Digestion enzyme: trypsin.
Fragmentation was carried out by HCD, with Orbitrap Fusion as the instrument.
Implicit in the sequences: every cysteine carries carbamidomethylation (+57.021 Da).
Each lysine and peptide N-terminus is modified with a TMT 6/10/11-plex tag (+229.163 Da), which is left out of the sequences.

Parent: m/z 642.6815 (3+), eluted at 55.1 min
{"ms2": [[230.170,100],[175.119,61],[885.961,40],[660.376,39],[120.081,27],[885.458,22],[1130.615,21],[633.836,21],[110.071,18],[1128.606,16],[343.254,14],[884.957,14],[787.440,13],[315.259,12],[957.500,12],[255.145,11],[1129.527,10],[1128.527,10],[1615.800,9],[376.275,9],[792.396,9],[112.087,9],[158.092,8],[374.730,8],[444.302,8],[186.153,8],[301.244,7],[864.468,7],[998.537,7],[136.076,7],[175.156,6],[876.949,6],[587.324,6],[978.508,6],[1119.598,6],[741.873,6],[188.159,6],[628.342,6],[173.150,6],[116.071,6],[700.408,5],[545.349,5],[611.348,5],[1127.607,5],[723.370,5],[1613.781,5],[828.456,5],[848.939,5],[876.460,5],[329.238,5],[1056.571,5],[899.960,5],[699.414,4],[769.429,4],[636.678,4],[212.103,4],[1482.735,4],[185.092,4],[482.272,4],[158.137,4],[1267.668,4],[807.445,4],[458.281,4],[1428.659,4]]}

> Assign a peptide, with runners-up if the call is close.
LTTDFGNAEKTDR
Certainty: 99%
Other contenders: none in contention

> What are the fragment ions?
112.09	immonium R-NH3
120.08	immonium F
158.09	y1-NH3
175.12	y1
230.17	intact tag
315.26	a1
343.25	b1
374.73	y4(2+)
444.30	b2
545.35	b3
633.84	y9(2+)
636.68	precursor-H2O(3+)
660.38	b4
741.87	y11(2+)
792.40	y12(2+)
807.45	b5
864.47	b6
876.46	b12(2+)
876.95	b12(2+) iso1
978.51	b7
1119.60	y8
1482.74	y11